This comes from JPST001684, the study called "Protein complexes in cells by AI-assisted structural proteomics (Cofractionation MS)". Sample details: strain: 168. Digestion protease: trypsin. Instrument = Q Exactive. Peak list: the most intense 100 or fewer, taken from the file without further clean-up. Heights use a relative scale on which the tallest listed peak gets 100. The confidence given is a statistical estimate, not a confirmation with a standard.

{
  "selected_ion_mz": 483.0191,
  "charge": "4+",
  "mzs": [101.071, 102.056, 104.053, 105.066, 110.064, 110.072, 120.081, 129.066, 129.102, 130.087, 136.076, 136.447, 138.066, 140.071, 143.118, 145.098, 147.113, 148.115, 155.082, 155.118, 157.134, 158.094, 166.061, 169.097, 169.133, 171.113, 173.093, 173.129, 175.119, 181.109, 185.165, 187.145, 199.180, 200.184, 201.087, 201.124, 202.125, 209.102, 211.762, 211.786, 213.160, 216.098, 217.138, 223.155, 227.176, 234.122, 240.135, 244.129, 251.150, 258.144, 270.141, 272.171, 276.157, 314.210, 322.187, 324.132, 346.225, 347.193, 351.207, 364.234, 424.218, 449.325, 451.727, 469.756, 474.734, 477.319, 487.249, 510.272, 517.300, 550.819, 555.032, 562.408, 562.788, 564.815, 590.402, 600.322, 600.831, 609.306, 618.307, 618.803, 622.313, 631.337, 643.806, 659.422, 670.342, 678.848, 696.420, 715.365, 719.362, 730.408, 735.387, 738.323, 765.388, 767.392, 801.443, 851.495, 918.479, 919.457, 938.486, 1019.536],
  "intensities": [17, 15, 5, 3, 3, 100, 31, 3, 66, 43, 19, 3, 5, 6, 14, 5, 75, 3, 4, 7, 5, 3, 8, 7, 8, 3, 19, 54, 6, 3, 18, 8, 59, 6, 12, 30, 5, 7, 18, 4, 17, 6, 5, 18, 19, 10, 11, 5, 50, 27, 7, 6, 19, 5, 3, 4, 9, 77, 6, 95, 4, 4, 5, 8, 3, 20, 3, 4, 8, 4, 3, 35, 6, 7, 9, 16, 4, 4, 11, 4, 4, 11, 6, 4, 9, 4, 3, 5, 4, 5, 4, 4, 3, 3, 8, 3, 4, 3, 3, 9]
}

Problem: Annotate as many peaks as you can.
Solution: y1 (147.113); y2 (276.157); y3 (347.193); y5 (517.300); y6 (631.337); y7 (730.408); y8 (801.443); y9^2 (469.756); y11^2 (562.788); y13^2 (670.342); b2 (227.176); b3 (364.234); b4 (477.319); b5 (590.402); b10^2 (564.815); b11^2 (600.322); b14^2 (735.387); y1-H2O (129.102); y1-NH3 (130.087); y2-H2O (258.144); y12-NH3^2 (618.307); b3-H2O (346.225); b6-H2O (659.422); a2 (199.180); a4 (449.325); a5 (562.408); int. AV-CO (143.118); int. AV (171.113); int. AE-CO (173.093); int. LS-CO (173.129); int. HA-CO (181.109); int. AE (201.087); int. LS (201.124); int. HA (209.102); int. SQ (216.098); int. LH-CO (223.155); int. LH (251.150); int. LLS (314.210); int. GEH (324.132); imm. Q (101.071); imm. E (102.056); imm. H (110.072); y1 13C (148.115); a2 13C (200.184); int. LS 13C (202.125); y12-NH3^2 13C (618.803)

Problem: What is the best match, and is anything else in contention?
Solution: ILHLLSQGEHAVNGIAEK
Match confidence: secure

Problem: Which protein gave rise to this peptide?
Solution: HTH-type transcriptional repressor CzrA (czrA, O31844), residues 37 to 54.

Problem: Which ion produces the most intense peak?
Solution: The ion at m/z 110.072 is imm. H, corresponding to the immonium ion of histidine.

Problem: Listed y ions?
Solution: y1, y2, y3, y5, y6, y7, y8, y9, y11 and y13.

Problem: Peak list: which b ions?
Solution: b2, b3, b4, b5, b10, b11 and b14.